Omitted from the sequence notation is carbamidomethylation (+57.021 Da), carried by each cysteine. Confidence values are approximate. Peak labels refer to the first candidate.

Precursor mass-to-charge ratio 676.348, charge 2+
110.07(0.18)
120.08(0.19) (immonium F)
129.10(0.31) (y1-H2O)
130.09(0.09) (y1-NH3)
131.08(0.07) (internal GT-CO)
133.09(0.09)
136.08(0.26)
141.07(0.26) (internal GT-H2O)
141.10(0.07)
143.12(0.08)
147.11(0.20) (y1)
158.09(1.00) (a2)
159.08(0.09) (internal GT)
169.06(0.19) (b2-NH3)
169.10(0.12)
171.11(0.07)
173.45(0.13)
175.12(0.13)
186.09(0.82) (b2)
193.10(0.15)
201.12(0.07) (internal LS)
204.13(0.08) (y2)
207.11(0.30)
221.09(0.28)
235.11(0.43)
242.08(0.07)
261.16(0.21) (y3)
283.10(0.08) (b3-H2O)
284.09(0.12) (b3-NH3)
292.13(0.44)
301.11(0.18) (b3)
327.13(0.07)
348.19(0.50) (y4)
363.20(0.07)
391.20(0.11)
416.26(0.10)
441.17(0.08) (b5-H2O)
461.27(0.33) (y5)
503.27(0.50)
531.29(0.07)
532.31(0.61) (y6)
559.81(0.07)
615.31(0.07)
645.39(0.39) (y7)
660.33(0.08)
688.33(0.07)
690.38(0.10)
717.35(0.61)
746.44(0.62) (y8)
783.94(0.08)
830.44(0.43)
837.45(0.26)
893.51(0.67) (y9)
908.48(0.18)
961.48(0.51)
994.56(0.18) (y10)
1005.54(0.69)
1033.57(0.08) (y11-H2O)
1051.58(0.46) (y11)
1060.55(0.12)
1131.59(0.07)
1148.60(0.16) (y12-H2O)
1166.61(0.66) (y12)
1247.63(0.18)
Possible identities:
1. NADGTFTIALSGGK: 0.99
Mods: none | Molecular formula: C58H94N16O21 | Bonds covered: 12 of 13 | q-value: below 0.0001 | Source protein: Thioredoxin reductase (trxB, A0AA86DYC2) | Position in protein: 87-100 | Taxon: Sulfurospirillum multivorans | Observed mass: 1350.681 Da
Probably mixed in: AYLPAFANTSVAK (2+), giving 235.11 b2, 690.38 y7, 837.45 y8, 908.48 y9, 1005.54 y10

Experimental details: Species in the dataset: Sulfurospirillum multivorans and Sulfurospirillum cavolei NBRC 109482. The sample: material: cells; extract: crude extract, short SDS gel cleanup. Protease: trypsin. For these measurements the instrument was Orbitrap Fusion and fragmentation was done by HCD.